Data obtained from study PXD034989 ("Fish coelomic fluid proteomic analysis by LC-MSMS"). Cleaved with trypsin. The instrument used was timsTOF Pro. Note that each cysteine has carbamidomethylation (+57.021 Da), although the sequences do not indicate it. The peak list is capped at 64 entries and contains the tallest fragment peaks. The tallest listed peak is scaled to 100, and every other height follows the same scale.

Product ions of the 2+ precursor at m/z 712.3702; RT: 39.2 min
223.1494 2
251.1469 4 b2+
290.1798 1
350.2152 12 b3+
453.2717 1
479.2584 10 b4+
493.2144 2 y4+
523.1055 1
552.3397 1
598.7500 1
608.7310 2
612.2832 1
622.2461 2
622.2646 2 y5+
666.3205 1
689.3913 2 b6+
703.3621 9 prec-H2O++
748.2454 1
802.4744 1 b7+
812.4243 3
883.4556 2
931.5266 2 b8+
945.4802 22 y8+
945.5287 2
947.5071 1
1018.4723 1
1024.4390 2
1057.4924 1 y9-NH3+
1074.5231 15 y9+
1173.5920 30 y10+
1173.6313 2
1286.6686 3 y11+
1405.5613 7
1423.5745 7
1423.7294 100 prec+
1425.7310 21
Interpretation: HLVEPLIEGTCR (0.99)
Elemental formula: C61H102N18O19S; Error: -2.2 ppm; Intensity explained: 78%; Cleavages seen: 7 of 11; Protein match: Fibronectin (fn1b, A0A8C9ZX75); Residues: 274-285; Observed mass: 1422.726 Da